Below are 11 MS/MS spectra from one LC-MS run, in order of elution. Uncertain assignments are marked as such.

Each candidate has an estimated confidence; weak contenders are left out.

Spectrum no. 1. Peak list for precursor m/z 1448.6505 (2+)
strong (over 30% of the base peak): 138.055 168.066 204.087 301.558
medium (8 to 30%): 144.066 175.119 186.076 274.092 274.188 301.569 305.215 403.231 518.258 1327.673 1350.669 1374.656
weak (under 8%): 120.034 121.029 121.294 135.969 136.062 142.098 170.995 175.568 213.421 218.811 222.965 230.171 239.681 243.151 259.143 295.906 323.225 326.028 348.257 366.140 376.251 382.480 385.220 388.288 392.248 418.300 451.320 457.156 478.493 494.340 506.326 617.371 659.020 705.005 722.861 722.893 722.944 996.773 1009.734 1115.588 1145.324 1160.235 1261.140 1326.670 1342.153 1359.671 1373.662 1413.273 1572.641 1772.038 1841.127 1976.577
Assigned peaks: y4 at 518.258; y2 at 274.188; y3 at 403.231; y1 at 175.119; y13 13C at 1374.656; intact tag at 305.215; b3-H3PO4 at 617.371; y3-H2O at 385.220; y13 at 1373.662; b1 at 392.248
Sequences that fit:
- (tmtpro)-SRS(ph)LSNS(ph)NPDISGTPTSPDDEVR as its M+1 isotope (20%)
- (tmtpro)-SRS(ph)LS(ph)NSNPDISGTPTSPDDEVR as its M+1 isotope (15%)
- (tmtpro)-SRS(ph)LSNSNPDISGTPTS(ph)PDDEVR as its M+1 isotope (15%)
- (tmtpro)-SRS(ph)LSNSNPDISGT(ph)PTSPDDEVR as its M+1 isotope (5%)

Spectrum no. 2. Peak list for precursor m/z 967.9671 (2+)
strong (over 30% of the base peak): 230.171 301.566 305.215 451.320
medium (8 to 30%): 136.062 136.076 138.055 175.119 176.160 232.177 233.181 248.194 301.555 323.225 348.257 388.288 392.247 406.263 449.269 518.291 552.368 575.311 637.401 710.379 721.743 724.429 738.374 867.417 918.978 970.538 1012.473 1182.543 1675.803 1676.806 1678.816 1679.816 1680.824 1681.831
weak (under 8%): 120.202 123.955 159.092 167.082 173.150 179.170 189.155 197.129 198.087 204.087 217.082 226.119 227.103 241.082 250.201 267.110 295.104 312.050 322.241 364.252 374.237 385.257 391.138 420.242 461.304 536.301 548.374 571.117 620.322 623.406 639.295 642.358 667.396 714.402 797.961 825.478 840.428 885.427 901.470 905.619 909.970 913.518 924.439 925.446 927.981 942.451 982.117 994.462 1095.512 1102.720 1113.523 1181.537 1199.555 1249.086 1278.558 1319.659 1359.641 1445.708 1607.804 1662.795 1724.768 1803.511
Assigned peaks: y1 at 451.320; intact tag at 305.215; b1 at 392.247; y2 at 637.401; b3-H3PO4 at 518.291; y3 at 724.429; b4-H3PO4 at 575.311; b6-H3PO4 at 867.417; b5-H3PO4 at 738.374; b2 at 449.269; imm(Y) at 136.076; b7-H3PO4 13C at 925.446; a1 at 364.252; y4 at 825.478; b7-H3PO4 at 924.439; b10-H3PO4 at 1199.555; imm(W) at 159.092
Sequences that fit:
- (tmtpro)-SGS(ph)GYEGSTSWK(tmtpro) as its M+1 isotope (60%)
- (tmtpro)-SGSGYEGS(ph)TSWK(tmtpro) as its M+1 isotope (35%)

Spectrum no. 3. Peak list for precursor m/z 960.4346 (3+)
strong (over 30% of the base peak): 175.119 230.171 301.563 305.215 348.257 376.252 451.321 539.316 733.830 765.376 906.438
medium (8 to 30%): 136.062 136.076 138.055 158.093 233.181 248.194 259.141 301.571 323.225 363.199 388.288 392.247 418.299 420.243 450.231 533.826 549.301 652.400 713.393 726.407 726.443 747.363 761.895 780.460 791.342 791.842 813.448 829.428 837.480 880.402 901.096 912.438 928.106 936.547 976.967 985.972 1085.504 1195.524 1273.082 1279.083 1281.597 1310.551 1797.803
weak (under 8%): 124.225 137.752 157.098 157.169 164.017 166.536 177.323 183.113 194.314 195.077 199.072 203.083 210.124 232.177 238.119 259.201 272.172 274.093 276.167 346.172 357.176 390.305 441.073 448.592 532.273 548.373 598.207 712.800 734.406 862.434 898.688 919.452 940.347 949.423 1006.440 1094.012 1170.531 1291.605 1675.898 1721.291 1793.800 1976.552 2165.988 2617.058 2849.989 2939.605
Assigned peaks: y7 at 765.376; intact tag at 305.215; a1 at 348.257; b1 at 376.252; y1 at 175.119; b2 at 539.316; y5 at 549.301; b3 at 652.400; y7-H2O at 747.363; y4 at 450.231; b11++ at 761.895; b5 at 837.480; b4 at 780.460; y1-NH3 at 158.093; y2-NH3 at 259.141; b6 at 936.547; y8 at 880.402; y3 at 363.199; imm(Y) at 136.076; y9-H3PO4 at 949.423; y3-NH3 at 346.172; y5-NH3 at 532.273; y2 at 276.167; internal GVAE at 357.176
Sequences that fit:
- (tmtpro)-AYLQGVAEDRDYM(ox)S(ph)DSEVSSTR (80%)
- (tmtpro)-AYLQGVAEDRDY(ph)M(ox)SDSEVSSTR (15%)

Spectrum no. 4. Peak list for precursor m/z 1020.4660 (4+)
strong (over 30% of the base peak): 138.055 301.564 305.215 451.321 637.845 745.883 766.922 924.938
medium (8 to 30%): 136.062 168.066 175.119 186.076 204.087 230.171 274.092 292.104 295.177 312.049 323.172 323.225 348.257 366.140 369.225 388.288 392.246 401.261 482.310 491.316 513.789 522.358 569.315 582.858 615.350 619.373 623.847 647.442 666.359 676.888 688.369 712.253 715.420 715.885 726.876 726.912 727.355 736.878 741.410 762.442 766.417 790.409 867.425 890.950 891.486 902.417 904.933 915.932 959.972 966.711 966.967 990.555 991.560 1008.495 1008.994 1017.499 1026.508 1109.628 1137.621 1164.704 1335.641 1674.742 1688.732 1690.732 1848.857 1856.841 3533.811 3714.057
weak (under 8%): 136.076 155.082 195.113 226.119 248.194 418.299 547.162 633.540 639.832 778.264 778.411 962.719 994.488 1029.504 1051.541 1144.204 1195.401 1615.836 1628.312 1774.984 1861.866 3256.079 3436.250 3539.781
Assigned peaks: b13++ at 924.938; y1 at 451.321; b10++ at 745.883; b8++ at 637.845; intact tag at 305.215; b12++ at 867.425; b4 at 762.442; y10++ at 741.410; y7 at 1164.704; y3 at 647.442; y9++ at 676.888; y7++ at 582.858; b7 at 1137.621; b13-H2O++ at 915.932; b1 at 392.246; a7 at 1109.628; b10-H2O++ at 736.878; b7++ at 569.315; b6 13C at 991.560; b13 at 1848.857; b6 at 990.555; b5 at 891.486; b9++ at 688.369; y11-NH3++ at 790.409; y13-H3PO4++ at 890.950; b2 at 491.316; imm(Y) at 136.076
Sequences that fit:
- (tmtpro)-SVRDEVFHTDQDDPSS(ph)S(ph)DDEGMPYTRPVK(tmtpro) as its M+1 isotope (55%)
- (tmtpro)-SVRDEVFHTDQDDPS(ph)SS(ph)DDEGMPYTRPVK(tmtpro) as its M+1 isotope (30%)
- (tmtpro)-SVRDEVFHTDQDDPS(ph)S(ph)SDDEGMPYTRPVK(tmtpro) as its M+1 isotope (5%)

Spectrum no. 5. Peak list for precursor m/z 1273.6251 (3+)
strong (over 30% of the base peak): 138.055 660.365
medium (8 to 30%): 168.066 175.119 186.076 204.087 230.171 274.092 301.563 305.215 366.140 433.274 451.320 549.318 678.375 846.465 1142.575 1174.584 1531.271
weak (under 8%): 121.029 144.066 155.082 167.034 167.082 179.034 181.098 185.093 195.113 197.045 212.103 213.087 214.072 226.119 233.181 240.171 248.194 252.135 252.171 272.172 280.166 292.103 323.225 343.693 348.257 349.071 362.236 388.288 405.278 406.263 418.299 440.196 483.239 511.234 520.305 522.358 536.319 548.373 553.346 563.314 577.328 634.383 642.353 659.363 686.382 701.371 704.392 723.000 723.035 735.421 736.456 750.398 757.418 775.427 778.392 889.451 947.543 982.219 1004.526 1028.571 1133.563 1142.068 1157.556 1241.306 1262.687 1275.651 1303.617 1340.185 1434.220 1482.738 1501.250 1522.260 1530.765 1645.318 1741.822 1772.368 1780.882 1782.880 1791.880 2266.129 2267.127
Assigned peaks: b4-H3PO4 at 660.365; b1 at 433.274; y34++ 13C at 1531.271; y12 at 1174.584; y1 at 175.119; intact tag at 305.215; y25++ 13C at 1142.575; y34-NH3++ at 1522.260; b2 at 520.305; a1 at 405.278; b5-H3PO4 at 757.418; y25-NH3 13C at 2267.127; y28++ at 1275.651; internal PPGMGA at 511.234; b3 at 577.328; internal GAP at 226.119; y12-NH3 at 1157.556; y34++ at 1530.765; y7 at 701.371; y25-NH3++ at 1133.563; internal PPGMG at 440.196; internal PPG at 252.135; y25-NH3 at 2266.129; y25++ at 1142.068; y9 at 889.451; y19-NH3 at 1741.822; y13 at 1303.617
Sequences that fit:
- (tmtpro)-QSGT(ph)PPGMGAPGIPGASIVGGAGGREPSTTSGGGQLNR as its M+1 isotope (80%)
- (tmtpro)-QSGTPPGMGAPGIPGAS(ph)IVGGAGGREPSTTSGGGQLNR as its M+1 isotope (10%)

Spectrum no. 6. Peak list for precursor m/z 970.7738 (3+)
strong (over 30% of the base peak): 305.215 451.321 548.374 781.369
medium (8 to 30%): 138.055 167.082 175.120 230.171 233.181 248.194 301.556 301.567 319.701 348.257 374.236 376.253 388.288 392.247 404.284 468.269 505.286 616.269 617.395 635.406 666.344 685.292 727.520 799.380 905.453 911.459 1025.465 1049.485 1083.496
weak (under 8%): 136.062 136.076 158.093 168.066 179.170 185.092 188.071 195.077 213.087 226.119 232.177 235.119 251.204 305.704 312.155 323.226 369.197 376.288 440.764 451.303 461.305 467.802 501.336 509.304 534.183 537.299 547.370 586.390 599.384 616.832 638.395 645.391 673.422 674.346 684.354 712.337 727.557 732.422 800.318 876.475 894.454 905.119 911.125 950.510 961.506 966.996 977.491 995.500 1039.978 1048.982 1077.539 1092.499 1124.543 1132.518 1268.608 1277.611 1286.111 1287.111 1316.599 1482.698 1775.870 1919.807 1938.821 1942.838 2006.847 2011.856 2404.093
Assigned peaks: intact tag at 305.215; b1 at 404.284; b6++ at 505.286; b3++ at 319.701; y1 at 175.120; y4 at 468.269; y9 at 1025.465; b3 at 638.395; b5++ at 440.764; a1 at 376.288; y6 at 712.337; y3 at 369.197; b2 at 501.336; y1-NH3 at 158.093
Sequences that fit:
- (tmtpro)-VPHLEEVMS(ph)PVTT(ph)PTDEDVGHR as its M+1 isotope (50%)
- (tmtpro)-VPHLEEVMS(ph)PVT(ph)TPTDEDVGHR as its M+1 isotope (15%)
- (tmtpro)-VPHLEEVMSPVT(ph)T(ph)PTDEDVGHR as its M+1 isotope (15%)

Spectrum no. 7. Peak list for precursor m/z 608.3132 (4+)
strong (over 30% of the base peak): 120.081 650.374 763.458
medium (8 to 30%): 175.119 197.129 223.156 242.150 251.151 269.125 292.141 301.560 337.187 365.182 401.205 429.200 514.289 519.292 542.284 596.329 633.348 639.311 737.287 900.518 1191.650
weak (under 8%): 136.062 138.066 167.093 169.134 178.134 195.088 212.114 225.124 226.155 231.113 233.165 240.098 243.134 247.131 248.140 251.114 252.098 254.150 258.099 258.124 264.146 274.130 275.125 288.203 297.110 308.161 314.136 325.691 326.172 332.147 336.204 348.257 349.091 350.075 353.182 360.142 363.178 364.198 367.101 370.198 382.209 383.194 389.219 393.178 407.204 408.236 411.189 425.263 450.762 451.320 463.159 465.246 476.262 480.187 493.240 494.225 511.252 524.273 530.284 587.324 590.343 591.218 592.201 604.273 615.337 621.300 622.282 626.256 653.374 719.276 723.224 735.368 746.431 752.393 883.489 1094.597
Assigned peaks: nothing assigned
Sequences that fit: unassigned

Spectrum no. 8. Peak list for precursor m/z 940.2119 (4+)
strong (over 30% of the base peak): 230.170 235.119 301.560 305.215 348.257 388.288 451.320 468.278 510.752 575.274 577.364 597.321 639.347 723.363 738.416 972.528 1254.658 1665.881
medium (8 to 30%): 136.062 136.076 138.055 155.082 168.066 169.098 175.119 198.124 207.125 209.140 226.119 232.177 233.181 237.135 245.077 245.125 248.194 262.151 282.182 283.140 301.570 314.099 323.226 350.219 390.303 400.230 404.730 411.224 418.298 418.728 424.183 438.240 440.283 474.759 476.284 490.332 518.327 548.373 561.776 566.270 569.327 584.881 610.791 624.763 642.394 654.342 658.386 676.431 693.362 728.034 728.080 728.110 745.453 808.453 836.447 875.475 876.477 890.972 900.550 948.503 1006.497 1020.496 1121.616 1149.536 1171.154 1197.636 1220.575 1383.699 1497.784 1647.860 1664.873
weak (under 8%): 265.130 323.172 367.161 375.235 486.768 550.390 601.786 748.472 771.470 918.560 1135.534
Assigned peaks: y8 at 972.528; intact tag at 305.215; y5 at 639.347; b2 at 597.321; internal SGK(tmtpro) at 577.364; b1 at 468.278; y6 at 738.416; y15 13C at 1665.881; y11 at 1254.658; b4-H3PO4 at 723.363; y1 at 175.119; y15 at 1664.873; b3 at 654.342; b5-H3PO4 at 836.447; y10 at 1197.636; y7++ at 438.240; y12 at 1383.699; internal VSGK(tmtpro) at 676.431; y7 13C at 876.477; y4 at 476.284; a1 at 440.283; internal PAI at 282.182; imm(Y) at 136.076; a2 at 569.327; internal GPQ at 283.140; y2 at 262.151; y7 at 875.475; y15-NH3 at 1647.860; internal PAIE at 411.224; y2-NH3 at 245.125; y8++ at 486.768; internal PQP at 323.172; y3 at 375.235
Sequences that fit:
- (tmtpro)-YEGS(ph)IS(ph)DEAVSGK(tmtpro)PAIEGPQPHVYTISR as its M+2 isotope (55%)
- (tmtpro)-YEGS(ph)ISDEAVS(ph)GK(tmtpro)PAIEGPQPHVYTISR as its M+2 isotope (45%)

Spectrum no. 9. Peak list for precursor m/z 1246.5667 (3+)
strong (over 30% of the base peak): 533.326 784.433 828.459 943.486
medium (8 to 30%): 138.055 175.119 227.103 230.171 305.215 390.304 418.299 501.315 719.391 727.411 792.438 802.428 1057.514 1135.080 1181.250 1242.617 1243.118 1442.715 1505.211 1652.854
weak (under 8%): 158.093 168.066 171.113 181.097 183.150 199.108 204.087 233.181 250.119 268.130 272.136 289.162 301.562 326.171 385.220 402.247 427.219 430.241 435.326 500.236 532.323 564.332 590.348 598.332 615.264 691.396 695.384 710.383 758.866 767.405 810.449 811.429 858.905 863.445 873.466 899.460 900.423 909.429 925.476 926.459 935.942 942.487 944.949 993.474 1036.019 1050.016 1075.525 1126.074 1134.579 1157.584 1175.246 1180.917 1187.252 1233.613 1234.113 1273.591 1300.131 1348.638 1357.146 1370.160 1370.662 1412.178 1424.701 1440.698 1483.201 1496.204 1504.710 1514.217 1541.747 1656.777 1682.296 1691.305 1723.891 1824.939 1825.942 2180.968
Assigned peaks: y7 at 828.459; b2 at 533.326; y8 at 943.486; y4 at 501.315; b5-H3PO4 at 802.428; b1 at 418.299; y6 at 727.411; y1 at 175.119; y13 at 1442.715; y15 at 1652.854; b4 at 719.391; a1 at 390.304; y21++ 13C at 1135.080; intact tag at 305.215; internal PE at 227.103; internal PT at 199.108; internal PEV at 326.171; y2-NH3 at 272.136; y7-H2O at 810.449; y21++ at 1134.579; y23-H3PO4++ 13C at 1234.113; y3 at 402.247; a4 at 691.396; b3 at 590.348; y26-H3PO4++ 13C at 1370.662; y7-NH3 at 811.429; y8-H2O at 925.476; y17 13C at 1825.942; b8-H3PO4 at 1075.525; b6-H3PO4 at 873.466; y21-NH3++ at 1126.074; y8-NH3 at 926.459; y2 at 289.162; y1-NH3 at 158.093; y3-NH3 at 385.220; internal PTSVDD at 615.264; y17 at 1824.939; y6-NH3 at 710.383; internal PTSVD at 500.236; y16 at 1723.891; y23-H2O++ at 1273.591; y10 at 1157.584; y26-H3PO4++ at 1370.160; y23-H3PO4++ at 1233.613; y13-H2O at 1424.701; internal TPEV at 427.219; internal PT-CO at 171.113; internal PT-H2O at 181.097
Sequences that fit:
- (tmtpro)-LDGET(ph)ASDS(ph)ESRAETAPLPTSVDDTPEVLNR as its M+1 isotope (45%)
- (tmtpro)-LDGET(ph)AS(ph)DSESRAETAPLPTSVDDTPEVLNR as its M+1 isotope (35%)
- (tmtpro)-LDGETAS(ph)DS(ph)ESRAETAPLPTSVDDTPEVLNR as its M+1 isotope (5%)
- (tmtpro)-LDGET(ph)ASDSES(ph)RAETAPLPTSVDDTPEVLNR as its M+1 isotope (5%)

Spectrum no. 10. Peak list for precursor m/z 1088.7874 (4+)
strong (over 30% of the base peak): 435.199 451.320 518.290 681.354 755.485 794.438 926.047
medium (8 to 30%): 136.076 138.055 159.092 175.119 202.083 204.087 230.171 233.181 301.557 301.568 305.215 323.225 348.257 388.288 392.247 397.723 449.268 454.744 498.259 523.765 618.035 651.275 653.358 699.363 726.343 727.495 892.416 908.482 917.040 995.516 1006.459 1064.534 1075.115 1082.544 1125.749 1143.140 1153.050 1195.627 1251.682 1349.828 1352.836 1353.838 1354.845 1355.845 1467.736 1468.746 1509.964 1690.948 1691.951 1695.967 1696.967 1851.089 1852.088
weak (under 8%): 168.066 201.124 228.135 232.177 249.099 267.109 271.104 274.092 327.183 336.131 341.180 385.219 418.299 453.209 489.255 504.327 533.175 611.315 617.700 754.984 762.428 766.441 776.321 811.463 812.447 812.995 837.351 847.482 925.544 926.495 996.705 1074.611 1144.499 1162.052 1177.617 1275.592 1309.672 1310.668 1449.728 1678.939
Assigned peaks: y7++ at 755.485; y10++ at 926.047; b4-H3PO4 at 681.354; y1 at 451.320; b5-H3PO4 at 794.438; b3-H3PO4 at 518.290; b6-H3PO4 at 908.482; intact tag at 305.215; b1 at 392.247; y10 13C at 1852.088; y7 at 1509.964; imm(W) at 159.092; y10 at 1851.089; b5 at 892.416; internal NS at 202.083; y13-H3PO4++ 13C at 1075.115; b2 at 449.268; y4 at 1125.749; y10+++ 13C at 618.035; b7-H3PO4 at 995.516; b8-H3PO4 at 1082.544; b6 at 1006.459; b12-H3PO4 13C at 1468.746; internal PEDIRD at 726.343; y14-H3PO4++ at 1143.140; y10-H2O++ at 917.040; b12-H3PO4 at 1467.736; imm(Y) at 136.076; b9-H3PO4 at 1195.627; y13-H3PO4++ at 1074.611; b10-H3PO4 13C at 1310.668; internal EH at 267.109; y8++ at 812.995; internal LN at 228.135; y10+++ at 617.700; internal DIR at 385.219; internal PEDIR at 611.315; internal SI at 201.124; internal EH-H2O at 249.099; b10-H3PO4 at 1309.672; b9-H2O at 1275.592; internal HS(ph)LD at 533.175; y3 at 996.705
Sequences that fit:
- (tmtpro)-SGS(ph)YLNSSINSAWSEHS(ph)LDPEDIRDELK(tmtpro)K(tmtpro) as its M+2 isotope (95%)

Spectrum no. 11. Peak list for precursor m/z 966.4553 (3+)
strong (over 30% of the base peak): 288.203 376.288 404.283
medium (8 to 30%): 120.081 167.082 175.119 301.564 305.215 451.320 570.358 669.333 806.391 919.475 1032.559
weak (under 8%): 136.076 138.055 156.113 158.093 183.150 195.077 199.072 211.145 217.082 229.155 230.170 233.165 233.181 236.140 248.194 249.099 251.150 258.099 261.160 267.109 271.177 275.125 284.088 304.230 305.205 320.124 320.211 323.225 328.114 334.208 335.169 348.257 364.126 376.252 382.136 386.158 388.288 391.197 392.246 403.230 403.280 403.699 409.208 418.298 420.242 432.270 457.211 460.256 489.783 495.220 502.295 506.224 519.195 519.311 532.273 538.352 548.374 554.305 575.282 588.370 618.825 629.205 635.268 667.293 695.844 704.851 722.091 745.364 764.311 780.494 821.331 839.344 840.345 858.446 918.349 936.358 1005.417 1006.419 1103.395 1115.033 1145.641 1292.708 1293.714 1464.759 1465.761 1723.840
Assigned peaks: b1 at 404.283; y2 at 288.203; a1 at 376.288; intact tag at 305.215; y6 at 806.391; y5 at 669.333; b3-H3PO4 at 570.358; y1 at 175.119; y7 at 919.475; y8 at 1032.559; imm(F) at 120.081; internal HHED at 519.195; internal HH at 275.125; y10 13C at 1293.714; internal HED at 382.136; y4 at 532.273; y2-NH3 at 271.177; y3 at 403.230; y1-NH3 at 158.093; y10 at 1292.708; y9 at 1145.641; internal FI-CO at 233.165; internal HED-H2O at 364.126; y12 13C at 1465.761; internal PL at 211.145; b5-H3PO4 at 780.494; internal IH at 251.150; internal HE-H2O at 249.099; y12 at 1464.759; internal HEDL at 495.220; internal HE at 267.109; internal GDF at 320.124; internal FI at 261.160; y6++ at 403.699; internal PL-CO at 183.150; y5++ at 335.169
Sequences that fit:
- (tmtpro)-VPS(ph)PLT(ph)DEEGDFILIHHEDLR as its M+1 isotope (99%)

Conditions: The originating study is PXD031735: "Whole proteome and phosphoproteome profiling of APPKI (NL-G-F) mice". Sample organism: Mus musculus. Conditions of this sample: material: brain. Protease used: trypsin. How were the spectra acquired? On Q Exactive HF, using HCD.